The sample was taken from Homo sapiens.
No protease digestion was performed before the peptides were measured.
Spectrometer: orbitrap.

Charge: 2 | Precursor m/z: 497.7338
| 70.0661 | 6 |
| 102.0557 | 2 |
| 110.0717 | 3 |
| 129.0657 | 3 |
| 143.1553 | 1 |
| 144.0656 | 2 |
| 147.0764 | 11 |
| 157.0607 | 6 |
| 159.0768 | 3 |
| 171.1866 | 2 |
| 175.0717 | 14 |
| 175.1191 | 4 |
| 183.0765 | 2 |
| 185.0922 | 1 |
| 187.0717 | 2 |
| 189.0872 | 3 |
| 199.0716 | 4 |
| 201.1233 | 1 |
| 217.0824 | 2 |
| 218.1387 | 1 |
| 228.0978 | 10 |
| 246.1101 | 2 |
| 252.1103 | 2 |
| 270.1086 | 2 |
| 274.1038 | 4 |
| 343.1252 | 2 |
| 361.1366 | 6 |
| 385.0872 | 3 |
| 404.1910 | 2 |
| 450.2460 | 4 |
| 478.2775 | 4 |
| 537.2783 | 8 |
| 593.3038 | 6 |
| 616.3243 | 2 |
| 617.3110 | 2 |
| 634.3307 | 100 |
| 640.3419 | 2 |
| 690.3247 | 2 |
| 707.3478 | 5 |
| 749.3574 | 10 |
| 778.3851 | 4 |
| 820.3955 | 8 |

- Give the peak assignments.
  175.1191	y_1
450.2460	y_4
537.2783	y_5
634.3307	y_6
749.3574	y_7
820.3955	y_8
175.0717	b_2
246.1101	b_3
361.1366	b_4
616.3243	y_6-H2O
617.3110	y_6-NH3
157.0607	b_2-H2O
228.0978	b_3-H2O
343.1252	b_4-H2O
147.0764	a_2
129.0657	internal GA
159.0768	internal SA
185.0922	internal PS
187.0717	internal AD
274.1038	internal SAD
70.0661	imm(P)

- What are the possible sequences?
  SSADPSGAFR - 99%